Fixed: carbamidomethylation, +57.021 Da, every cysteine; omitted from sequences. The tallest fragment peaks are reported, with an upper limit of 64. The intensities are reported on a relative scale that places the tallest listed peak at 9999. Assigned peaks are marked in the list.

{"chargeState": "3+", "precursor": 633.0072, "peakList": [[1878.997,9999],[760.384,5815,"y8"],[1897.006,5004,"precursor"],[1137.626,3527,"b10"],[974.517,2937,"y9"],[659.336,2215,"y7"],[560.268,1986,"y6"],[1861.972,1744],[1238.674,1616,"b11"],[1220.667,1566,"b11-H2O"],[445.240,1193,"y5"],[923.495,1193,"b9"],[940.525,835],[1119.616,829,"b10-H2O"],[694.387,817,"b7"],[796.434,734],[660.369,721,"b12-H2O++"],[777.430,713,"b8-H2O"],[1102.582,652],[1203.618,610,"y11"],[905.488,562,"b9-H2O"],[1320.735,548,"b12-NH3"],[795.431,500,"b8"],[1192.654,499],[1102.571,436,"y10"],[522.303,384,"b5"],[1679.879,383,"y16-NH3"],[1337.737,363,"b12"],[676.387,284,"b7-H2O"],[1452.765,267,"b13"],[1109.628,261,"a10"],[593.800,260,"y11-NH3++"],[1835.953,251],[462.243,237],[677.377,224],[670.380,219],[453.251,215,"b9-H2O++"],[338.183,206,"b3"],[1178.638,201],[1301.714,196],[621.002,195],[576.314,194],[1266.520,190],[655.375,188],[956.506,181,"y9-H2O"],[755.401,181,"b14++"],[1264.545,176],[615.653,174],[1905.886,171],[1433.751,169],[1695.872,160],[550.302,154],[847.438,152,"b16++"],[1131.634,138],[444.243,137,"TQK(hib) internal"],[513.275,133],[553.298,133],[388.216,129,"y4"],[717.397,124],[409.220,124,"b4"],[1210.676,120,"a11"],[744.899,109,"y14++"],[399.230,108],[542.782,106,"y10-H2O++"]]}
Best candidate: TVHAITATQK(hib)TVDGPSGK
Posterior probability: 0.90
Modified residues: hydroxyisobutyrylation on K10
Molecular formula: C81H137N23O29
Bonds covered: 12 of 17
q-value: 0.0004
Specificity: one end was not made by the enzyme
Residues the ladder does not order: T1-H3, T6-A7, P15-S16, G17-K18

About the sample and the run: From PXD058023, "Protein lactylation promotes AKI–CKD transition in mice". Species: Mus musculus. Experimental condition: material: kidney. The sample was digested using trypsin. Which instrument? timsTOF Pro. The peak lists were processed by MaxQuant, which moves fragments of known charge to their 1+ m/z.